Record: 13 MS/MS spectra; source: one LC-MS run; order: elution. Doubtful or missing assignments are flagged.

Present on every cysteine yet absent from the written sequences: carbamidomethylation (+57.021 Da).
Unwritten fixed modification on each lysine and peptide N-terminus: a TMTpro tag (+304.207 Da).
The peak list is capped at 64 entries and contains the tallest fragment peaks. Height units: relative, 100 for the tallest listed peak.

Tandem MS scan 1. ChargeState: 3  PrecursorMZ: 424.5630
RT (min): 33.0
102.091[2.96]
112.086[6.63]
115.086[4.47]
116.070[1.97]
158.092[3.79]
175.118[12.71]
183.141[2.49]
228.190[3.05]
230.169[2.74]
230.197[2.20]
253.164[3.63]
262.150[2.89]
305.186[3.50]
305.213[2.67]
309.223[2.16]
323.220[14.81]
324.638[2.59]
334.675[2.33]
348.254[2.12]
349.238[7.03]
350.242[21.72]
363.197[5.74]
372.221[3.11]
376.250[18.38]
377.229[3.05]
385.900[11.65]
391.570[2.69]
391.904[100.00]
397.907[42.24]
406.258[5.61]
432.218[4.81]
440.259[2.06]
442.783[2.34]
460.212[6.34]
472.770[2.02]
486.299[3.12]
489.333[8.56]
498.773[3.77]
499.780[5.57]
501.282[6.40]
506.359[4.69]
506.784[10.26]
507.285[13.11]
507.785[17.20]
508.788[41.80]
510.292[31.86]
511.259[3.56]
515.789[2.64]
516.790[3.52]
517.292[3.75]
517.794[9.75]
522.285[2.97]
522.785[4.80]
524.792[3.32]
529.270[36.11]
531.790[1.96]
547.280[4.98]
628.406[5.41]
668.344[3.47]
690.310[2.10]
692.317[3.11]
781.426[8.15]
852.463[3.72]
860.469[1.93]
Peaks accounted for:
ion	m/z
y1 +R	175.118
y2 +S	262.150
y3 +T	363.197
b1 +A	376.250
b2 +L	489.333
b3^2+ +R	323.220
y1-17	158.092
y4-98	432.218
y5-98	529.270
b3-17	628.406
b5-98^2+	406.258
a1	348.254
precursor-98^3+	391.904
R-17 immonium	112.086
whole tag	305.213
Candidates, best first:
* ALRPS[+79.9663]TSR (confidence 0.98)
Error: -3.7 ppm; Intensity explained: 40%; Bonds covered: 6 of 7

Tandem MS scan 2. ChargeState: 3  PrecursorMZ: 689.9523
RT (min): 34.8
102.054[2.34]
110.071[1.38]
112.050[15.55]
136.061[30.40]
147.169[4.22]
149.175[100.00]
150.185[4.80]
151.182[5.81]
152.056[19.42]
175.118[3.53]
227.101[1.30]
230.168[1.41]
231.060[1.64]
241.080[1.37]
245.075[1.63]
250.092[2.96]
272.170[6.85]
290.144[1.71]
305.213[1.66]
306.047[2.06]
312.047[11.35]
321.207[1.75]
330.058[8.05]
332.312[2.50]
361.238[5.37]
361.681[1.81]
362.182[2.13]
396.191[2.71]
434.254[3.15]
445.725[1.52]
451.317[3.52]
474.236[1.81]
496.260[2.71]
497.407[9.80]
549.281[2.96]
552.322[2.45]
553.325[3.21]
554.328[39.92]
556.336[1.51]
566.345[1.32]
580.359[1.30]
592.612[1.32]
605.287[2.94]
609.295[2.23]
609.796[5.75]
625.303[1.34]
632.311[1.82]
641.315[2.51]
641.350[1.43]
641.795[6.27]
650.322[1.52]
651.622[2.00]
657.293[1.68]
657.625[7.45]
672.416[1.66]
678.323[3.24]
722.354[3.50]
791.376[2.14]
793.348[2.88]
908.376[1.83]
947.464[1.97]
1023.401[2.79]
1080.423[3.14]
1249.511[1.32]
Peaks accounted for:
ion	m/z
y1 +R	175.118
y2 +P	272.170
y4 +SH	496.260
y5 +E	625.303
y6 +P	722.354
y6^2+	361.681
b1 +E	434.254
b2 +D	549.281
b3 +E	678.323
b4 +D	793.348
b5 +D	908.376
b6 +D	1023.401
b7 +G	1080.423
y7-98	791.376
y7-98^2+	396.191
y8-98^2+	445.725
y9-98	947.464
y9-98^2+	474.236
a3	650.322
precursor-98^3+	657.293
E immonium	102.054
H immonium	110.071
whole tag	305.213
Candidates, best first:
* EDEDDDGVS[+79.9663]PESHPR (confidence 0.90)
Error: -1.9 ppm; Intensity explained: 15%; Bonds covered: 12 of 14

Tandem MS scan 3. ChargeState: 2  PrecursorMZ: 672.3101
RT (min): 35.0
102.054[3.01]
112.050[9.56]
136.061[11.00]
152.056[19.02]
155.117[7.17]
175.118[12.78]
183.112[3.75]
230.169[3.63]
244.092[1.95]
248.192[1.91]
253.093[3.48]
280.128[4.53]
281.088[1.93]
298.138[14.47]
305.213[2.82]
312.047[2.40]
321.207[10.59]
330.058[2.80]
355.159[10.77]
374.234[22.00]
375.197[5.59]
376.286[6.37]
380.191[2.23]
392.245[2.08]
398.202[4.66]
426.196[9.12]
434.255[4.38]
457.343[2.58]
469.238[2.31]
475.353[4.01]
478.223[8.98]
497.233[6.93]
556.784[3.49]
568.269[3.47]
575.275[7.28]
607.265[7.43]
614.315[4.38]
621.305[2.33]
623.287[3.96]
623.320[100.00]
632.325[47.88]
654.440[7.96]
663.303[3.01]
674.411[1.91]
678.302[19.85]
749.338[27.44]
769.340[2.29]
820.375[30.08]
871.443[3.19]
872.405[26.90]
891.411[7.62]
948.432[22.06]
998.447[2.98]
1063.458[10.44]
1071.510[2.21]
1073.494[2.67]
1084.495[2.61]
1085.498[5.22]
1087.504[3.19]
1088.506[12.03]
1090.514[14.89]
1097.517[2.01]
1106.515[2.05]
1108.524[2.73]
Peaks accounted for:
ion	m/z
y1 +R	175.118
y3 +AE	375.197
y5 +AE	575.275
y8 +PAE	872.405
b4	769.340
b6-98	871.443
precursor-98^2+	623.320
precursor-18^2+	663.303
int(PAE-18)	280.128
int(PAE)	298.138
E immonium	102.054
whole tag	305.213
Candidates, best first:
* S[+79.9663]PAEAEAER (confidence 0.55)
* another sequence or form (confidence 0.45)

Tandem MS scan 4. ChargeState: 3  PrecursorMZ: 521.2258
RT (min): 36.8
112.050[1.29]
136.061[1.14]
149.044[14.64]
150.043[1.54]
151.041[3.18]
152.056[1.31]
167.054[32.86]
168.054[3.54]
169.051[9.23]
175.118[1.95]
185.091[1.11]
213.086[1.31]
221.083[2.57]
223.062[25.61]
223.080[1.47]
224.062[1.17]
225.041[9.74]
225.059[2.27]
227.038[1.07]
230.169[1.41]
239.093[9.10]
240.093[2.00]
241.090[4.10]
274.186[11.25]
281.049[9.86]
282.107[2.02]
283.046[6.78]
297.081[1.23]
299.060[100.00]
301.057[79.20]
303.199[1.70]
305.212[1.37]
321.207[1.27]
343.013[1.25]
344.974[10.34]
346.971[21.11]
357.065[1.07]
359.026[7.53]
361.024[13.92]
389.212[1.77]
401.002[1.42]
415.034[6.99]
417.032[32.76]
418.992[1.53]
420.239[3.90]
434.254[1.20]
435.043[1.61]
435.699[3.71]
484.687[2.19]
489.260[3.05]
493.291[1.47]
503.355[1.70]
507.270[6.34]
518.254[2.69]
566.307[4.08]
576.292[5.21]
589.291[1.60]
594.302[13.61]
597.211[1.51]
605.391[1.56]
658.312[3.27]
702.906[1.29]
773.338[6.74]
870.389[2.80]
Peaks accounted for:
ion	m/z
y1 +R	175.118
y2 +V	274.186
y3 +D	389.212
y4 +E	518.254
y5 +A	589.291
y8^2+ +PDS[+79.9663]	484.687
b1 +D	420.239
b2 +S	507.270
b3 +S	594.302
y6-98	658.312
y7-98	773.338
y8-98	870.389
y8-98^2+	435.699
b2-18	489.260
b3-18	576.292
a3	566.307
whole tag	305.212
Candidates, best first:
* DSSPDS[+79.9663]AEDVR (confidence 0.90)
Error: -4.7 ppm; Intensity explained: 15%; Bonds covered: 8 of 10

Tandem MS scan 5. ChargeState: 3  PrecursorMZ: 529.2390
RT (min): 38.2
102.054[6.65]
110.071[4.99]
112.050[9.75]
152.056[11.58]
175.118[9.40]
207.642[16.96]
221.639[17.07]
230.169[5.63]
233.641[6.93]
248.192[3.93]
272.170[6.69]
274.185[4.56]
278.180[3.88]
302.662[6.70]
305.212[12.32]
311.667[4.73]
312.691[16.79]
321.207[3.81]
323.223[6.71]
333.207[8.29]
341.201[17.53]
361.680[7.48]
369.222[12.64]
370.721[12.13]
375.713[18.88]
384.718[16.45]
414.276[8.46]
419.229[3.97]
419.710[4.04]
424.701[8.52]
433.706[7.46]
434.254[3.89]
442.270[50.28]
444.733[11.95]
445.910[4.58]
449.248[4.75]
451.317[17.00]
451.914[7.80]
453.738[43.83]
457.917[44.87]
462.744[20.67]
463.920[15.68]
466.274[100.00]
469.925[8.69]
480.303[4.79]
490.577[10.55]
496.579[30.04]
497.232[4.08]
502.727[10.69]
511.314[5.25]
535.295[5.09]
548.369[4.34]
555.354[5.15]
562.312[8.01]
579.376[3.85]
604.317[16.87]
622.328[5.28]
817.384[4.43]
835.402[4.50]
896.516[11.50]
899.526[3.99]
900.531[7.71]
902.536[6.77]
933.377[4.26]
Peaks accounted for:
ion	m/z
y1 +R	175.118
y2 +P	272.170
y3 +P	369.222
y4 +P	466.274
y4^2+	233.641
b1 +H	442.270
b1^2+	221.639
b2 +L	555.354
b2^2+	278.180
b3^2+ +S[+79.9663]	361.680
b5^2+ +GS	433.706
y4-17	449.248
y5-98	535.295
y6-98	622.328
y6-98^2+	311.667
y9-98	933.377
b3-98^2+	312.691
b4-98^2+	341.201
b5-98^2+	384.718
b5-18^2+	424.701
a1	414.276
precursor-98^3+	496.579
H immonium	110.071
whole tag	305.212
Candidates, best first:
* HLS[+79.9663]GSSS[+79.9663]PPPR (confidence 0.95)
Error: -4.5 ppm; Intensity explained: 47%; Bonds covered: 8 of 10

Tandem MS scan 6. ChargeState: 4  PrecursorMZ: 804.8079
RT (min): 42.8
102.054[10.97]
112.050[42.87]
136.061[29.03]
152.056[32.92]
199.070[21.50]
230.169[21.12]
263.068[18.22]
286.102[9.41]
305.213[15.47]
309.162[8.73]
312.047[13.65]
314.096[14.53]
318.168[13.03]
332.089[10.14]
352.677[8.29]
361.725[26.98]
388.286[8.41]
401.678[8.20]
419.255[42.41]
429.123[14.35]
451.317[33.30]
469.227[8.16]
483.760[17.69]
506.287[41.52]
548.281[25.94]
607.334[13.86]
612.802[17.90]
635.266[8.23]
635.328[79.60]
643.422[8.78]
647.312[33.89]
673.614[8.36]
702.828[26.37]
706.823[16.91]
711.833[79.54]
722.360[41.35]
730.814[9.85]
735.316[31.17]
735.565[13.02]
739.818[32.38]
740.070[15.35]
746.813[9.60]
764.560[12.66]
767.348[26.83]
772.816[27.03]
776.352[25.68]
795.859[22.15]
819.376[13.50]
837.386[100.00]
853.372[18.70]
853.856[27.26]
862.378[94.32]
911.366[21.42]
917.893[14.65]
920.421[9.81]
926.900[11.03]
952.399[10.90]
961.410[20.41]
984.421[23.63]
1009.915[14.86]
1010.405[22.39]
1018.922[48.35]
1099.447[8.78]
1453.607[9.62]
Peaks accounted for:
ion	m/z
y1 +K	451.317
y3^2+ +RD	361.725
y5^2+ +ED	483.760
y6^2+ +E	548.281
y7^2+ +E	612.802
y11^2+	853.856
y12^2+ +D	911.366
b1 +N	419.255
b2 +S	506.287
b3 +E	635.328
b4 +S	722.360
b5 +D	837.386
b6 +M[+15.9949]	984.421
b7 +D	1099.447
y8-98^2+	647.312
y9-98^2+	711.833
y10-98^2+	776.352
y12-98^2+	862.378
y13-98^2+	926.900
y14-98^2+	1010.405
b5-18	819.376
b6-64	920.421
a3	607.334
int(DM[+15.9949])	263.068
E immonium	102.054
whole tag	305.213
Candidates, best first:
* NSESDM[+15.9949]DS[+79.9663]EDGEES[+79.9663]EEEDRDK (confidence 0.99)
Error: -3.7 ppm; Intensity explained: 56%; Bonds covered: 14 of 20

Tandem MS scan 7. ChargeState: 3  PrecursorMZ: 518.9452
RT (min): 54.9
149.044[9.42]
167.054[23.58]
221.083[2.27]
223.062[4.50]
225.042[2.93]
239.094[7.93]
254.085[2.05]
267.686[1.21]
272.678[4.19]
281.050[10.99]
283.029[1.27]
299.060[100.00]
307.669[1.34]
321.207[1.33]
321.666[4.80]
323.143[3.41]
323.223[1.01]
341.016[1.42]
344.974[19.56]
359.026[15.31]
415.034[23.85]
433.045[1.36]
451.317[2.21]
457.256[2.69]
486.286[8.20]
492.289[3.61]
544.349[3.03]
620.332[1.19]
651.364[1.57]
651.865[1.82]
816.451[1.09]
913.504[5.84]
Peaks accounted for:
ion	m/z
y6	620.332
y8 +PV	816.451
y9 +P	913.504
y9^2+	457.256
b2^2+ +RT[+79.9663]	321.666
b2-98	544.349
b2-98^2+	272.678
b3-98^2+	321.207
precursor-98^3+	486.286
Candidates, best first:
* RT[+79.9663]PPVALSSSR (confidence 0.45)
* another sequence or form (confidence 0.55)

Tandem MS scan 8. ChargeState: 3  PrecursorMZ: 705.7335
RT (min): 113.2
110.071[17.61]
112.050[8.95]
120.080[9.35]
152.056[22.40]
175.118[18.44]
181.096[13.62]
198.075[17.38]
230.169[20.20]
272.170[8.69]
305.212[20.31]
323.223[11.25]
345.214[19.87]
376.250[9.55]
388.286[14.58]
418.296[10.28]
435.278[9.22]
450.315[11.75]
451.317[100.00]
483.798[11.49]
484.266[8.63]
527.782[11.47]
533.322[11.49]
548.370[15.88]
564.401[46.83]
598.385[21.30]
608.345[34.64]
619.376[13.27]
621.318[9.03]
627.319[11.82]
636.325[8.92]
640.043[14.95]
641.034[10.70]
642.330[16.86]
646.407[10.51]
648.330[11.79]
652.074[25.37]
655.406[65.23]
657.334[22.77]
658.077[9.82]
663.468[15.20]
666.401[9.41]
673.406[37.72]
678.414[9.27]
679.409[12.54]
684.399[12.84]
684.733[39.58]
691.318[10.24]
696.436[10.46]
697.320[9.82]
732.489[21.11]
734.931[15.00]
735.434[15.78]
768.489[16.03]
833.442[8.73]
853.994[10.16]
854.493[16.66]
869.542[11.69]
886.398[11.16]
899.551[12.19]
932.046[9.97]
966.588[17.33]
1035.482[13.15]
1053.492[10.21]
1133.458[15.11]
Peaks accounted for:
ion	m/z
y1 +K	451.317
y2 +L	564.401
y3 +V	663.468
y5^2+ +HS[+79.9663]	484.266
y6^2+ +S	527.782
b4	735.434
y4-98	732.489
y5-98	869.542
y5-98^2+	435.278
precursor-64^3+	684.399
H immonium	110.071
whole tag	305.212
Candidates, best first:
* M[+15.9949]ALVGLGVSHS[+79.9663]VLK (confidence 0.99)
Error: -1.6 ppm; Intensity explained: 26%; Bonds covered: 6 of 13

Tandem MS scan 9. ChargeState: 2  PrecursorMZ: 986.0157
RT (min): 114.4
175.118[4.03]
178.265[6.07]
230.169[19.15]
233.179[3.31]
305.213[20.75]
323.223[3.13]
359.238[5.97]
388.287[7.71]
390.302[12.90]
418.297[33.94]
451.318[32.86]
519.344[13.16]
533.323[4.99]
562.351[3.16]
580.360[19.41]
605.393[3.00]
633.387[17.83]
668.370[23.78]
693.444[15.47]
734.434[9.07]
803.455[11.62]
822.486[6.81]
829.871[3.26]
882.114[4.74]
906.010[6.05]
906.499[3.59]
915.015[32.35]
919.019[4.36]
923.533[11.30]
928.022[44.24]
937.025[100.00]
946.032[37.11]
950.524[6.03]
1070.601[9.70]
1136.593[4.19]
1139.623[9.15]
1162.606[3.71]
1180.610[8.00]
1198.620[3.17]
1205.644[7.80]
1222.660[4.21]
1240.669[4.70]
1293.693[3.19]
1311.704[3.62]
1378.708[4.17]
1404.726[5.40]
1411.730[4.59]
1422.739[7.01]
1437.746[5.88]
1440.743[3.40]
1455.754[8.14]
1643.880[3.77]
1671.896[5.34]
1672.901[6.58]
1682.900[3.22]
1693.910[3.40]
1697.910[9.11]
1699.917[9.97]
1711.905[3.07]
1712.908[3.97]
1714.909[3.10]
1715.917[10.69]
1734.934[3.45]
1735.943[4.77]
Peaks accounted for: none
Candidates, best first: no peptide assigned

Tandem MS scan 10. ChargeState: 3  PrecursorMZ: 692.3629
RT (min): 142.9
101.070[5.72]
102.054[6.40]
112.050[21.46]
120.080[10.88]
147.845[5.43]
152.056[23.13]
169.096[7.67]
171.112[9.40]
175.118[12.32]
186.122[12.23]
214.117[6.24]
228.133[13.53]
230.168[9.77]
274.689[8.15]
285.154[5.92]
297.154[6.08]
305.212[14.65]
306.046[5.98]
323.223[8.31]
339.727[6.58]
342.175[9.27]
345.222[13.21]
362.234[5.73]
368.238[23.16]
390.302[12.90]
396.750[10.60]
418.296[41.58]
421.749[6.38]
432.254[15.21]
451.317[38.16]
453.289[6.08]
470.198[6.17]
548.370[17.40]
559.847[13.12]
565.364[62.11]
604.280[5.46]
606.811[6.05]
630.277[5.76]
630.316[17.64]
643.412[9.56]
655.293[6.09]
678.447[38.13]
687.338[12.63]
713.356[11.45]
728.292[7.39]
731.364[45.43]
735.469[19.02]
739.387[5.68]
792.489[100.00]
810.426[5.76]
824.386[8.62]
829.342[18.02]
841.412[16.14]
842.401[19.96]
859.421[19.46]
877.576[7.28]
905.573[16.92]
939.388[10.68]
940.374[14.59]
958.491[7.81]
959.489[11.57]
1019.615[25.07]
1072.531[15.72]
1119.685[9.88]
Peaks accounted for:
ion	m/z
y1 +R	175.118
y3 +GL	345.222
y4 +S	432.254
y6 +S[+79.9663]E	728.292
y7 +T	829.342
b1 +L	418.296
b2 +F	565.364
b3 +I	678.447
b4 +G	735.469
b5 +G	792.489
b6 +L	905.573
b7 +N	1019.615
y6-98	630.316
y7-98	731.364
y8-98	859.421
y8-18	939.388
y8-17	940.374
y8-18^2+	470.198
y9-98	958.491
y10-98	1072.531
a1	390.302
a6	877.576
int(IG)	171.112
int(NV-28)	186.122
int(NV)	214.117
int(LN)	228.133
int(GLN)	285.154
int(NVQ)	342.175
Q immonium	101.070
E immonium	102.054
F immonium	120.080
whole tag	305.212
Candidates, best first:
* LFIGGLNVQTS[+79.9663]ESGLR (confidence 0.75)
* LFIGGLNVQTSES[+79.9663]GLR (confidence 0.15)
These differ only in where the modification sits.

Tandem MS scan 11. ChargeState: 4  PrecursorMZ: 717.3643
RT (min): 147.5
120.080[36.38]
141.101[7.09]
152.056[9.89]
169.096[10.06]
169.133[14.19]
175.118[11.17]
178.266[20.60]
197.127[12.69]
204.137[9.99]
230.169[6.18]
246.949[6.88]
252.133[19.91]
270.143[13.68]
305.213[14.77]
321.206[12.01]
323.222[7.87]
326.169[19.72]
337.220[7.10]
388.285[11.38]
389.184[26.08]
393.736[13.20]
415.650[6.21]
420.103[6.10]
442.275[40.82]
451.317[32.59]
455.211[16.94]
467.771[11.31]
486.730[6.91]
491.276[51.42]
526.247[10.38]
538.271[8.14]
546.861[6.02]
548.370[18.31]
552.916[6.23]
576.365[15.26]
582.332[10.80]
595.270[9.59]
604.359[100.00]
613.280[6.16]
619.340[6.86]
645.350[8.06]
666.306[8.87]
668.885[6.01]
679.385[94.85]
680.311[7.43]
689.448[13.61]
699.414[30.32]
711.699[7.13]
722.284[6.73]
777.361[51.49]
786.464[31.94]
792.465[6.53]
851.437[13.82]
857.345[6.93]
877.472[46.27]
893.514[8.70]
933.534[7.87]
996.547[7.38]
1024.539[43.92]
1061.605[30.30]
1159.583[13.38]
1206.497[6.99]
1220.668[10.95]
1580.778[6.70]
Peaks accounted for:
ion	m/z
y1 +R	175.118
y4 +PAV	442.275
y6 +AS[+79.9663]	680.311
y7 +P	777.361
y7^2+	389.184
y11	1159.583
b2 +AD	491.276
b3 +I	604.359
b5 +IC	877.472
b6 +F	1024.539
b8 +PV	1220.668
y6-98	582.332
y7-98	679.385
y8-98	792.465
y9-98	893.514
y11-98	1061.605
a3	576.365
a6	996.547
int(AP-28)	141.101
int(AP)	169.096
int(PV-28)	169.133
int(PV)	197.127
int(PAT-18)	252.133
int(PAT)	270.143
int(PVE)	326.169
int(PVEE)	455.211
int(PVEEA)	526.247
int(PVEEAS)	613.280
F immonium	120.080
whole tag	305.213
Candidates, best first:
* ADIICFPVEEASAPATLPAS[+79.9663]PAVR (confidence 0.98)
Error: -1.0 ppm; Intensity explained: 67%; Bonds covered: 10 of 23

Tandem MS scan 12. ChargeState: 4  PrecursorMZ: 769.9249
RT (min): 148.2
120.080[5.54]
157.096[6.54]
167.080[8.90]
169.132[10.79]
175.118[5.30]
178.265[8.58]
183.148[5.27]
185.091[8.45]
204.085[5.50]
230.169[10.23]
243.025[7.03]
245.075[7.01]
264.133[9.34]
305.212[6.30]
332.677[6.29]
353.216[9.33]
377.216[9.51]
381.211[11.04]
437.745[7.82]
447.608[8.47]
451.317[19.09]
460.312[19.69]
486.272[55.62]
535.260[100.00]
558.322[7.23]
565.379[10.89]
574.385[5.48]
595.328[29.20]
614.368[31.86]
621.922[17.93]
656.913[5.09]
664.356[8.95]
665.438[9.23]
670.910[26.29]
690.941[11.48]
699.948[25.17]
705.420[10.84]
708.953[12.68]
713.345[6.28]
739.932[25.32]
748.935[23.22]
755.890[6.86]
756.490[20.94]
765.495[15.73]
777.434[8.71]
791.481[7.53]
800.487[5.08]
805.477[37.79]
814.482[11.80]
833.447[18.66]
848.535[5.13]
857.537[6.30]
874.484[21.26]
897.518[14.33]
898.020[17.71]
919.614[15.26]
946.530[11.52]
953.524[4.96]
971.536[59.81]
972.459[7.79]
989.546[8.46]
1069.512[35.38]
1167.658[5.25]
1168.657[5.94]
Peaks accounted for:
ion	m/z
y1 +R	175.118
y5	595.328
y8 +PLS[+79.9663]	972.459
y9 +P	1069.512
y9^2+	535.260
b5^2+	614.368
b6^2+ +I	670.910
b9^2+ +SSL	814.482
y6-98^2+	332.677
y7-98	777.434
y8-98	874.484
y8-98^2+	437.745
y9-98	971.536
y9-98^2+	486.272
y11-98	1167.658
b3-98	919.614
b3-98^2+	460.312
b5-98^2+	565.379
b6-98^2+	621.922
b7-98^2+	665.438
b7-18^2+	705.420
b8-98^2+	708.953
b8-18^2+	748.935
b9-98^2+	765.495
b9-18^2+	805.477
b11-98^2+	857.537
b11-18^2+	897.518
b12-17^2+	946.530
int(PS-28)	157.096
int(PS-18)	167.080
int(PS)	185.091
int(PSPV)	381.211
whole tag	305.212
b11-18^2+ iso1	898.020
y11-98 iso1	1168.657
Candidates, best first:
* KLS[+79.9663]PLISSLPSPVPPLS[+79.9663]PVHSR (confidence 0.98)
Error: -2.6 ppm; Intensity explained: 70%; Bonds covered: 7 of 21

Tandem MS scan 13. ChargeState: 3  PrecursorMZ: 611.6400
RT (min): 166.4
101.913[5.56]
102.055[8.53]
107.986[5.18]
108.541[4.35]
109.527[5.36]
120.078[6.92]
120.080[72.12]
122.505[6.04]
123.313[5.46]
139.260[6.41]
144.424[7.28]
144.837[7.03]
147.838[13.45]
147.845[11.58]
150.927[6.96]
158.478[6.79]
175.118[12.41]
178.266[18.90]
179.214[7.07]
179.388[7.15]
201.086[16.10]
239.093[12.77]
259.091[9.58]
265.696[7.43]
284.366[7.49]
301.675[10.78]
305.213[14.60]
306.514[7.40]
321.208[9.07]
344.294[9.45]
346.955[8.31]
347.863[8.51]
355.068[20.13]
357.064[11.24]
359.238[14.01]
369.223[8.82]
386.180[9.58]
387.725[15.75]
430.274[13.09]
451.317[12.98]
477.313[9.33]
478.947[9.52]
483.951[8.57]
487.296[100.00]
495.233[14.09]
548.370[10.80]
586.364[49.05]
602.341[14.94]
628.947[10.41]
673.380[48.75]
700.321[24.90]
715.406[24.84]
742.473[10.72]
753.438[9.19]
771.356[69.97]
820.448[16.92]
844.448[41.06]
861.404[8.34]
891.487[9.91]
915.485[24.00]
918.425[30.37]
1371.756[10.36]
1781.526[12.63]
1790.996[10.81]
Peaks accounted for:
ion	m/z
y1 +R	175.118
y3 +AL	359.238
y4 +A	430.274
y5 +G	487.296
y6 +V	586.364
y7 +E	715.406
y8 +E	844.448
y9 +A	915.485
b3 +S[+79.9663]LD	700.321
b4 +A	771.356
b5 +F	918.425
b3-98	602.341
b4-98	673.380
b5-98	820.448
b6-98	891.487
int(AE)	201.086
int(EE)	259.091
E immonium	102.055
F immonium	120.080
whole tag	305.213
Candidates, best first:
* S[+79.9663]LDAFAEEVGAALR (confidence 0.95)
Error: -3.3 ppm; Intensity explained: 60%; Bonds covered: 10 of 13

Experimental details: Experimental condition: fraction: 1. Protein cleavage by trypsin. Ion dissociation was performed by HCD.